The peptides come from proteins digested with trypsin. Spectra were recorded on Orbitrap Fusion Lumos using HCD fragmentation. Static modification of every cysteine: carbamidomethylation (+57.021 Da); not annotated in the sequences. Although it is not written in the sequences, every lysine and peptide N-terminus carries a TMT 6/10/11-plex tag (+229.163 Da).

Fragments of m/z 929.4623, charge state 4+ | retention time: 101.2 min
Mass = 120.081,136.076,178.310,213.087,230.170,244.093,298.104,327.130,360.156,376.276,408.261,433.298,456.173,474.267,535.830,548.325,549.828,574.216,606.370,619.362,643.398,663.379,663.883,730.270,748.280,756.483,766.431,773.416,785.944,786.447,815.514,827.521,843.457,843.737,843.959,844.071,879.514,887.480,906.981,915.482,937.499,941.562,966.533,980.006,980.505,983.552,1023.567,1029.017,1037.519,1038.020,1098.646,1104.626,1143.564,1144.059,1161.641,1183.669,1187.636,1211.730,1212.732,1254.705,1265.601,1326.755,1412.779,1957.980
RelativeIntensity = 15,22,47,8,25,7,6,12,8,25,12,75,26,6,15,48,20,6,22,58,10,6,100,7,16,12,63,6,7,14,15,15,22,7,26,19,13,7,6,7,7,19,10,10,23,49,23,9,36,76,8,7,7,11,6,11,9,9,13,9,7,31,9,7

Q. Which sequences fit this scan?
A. KNNPWLDPFDSGEDPDNEYGSLFADGK [99%]

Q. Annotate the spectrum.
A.
120.08 imm(F)
136.08 imm(Y)
213.09 internal DP
230.17 intact tag
244.09 internal NE
327.13 internal PDN
360.16 internal DPF
376.28 y1
408.26 b3^2+
433.30 y2
456.17 internal PDNE
548.33 y3
549.83 b5^2+
606.37 b6^2+
619.36 y4
663.88 b7^2+
766.43 y5
785.94 b9^2+
815.51 b3
843.46 b10^2+
843.96 b10^2+ isotope
879.51 y6
915.48 b12^2+
980.01 b13^2+
980.51 b13^2+ isotope
1023.57 y8
1037.52 b14^2+
1038.02 b14^2+ isotope
1098.65 b5
1143.56 b16^2+
1144.06 b16^2+ isotope
1211.73 b6
1212.73 b6 isotope
1326.76 b7

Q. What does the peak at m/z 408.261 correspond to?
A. Peak m/z 408.261 -> b3^2+: the first 3 residues (KNN), charge 2+.

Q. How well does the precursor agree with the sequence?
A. The m/z calculates to 929.4596, so the error is +2.9 ppm.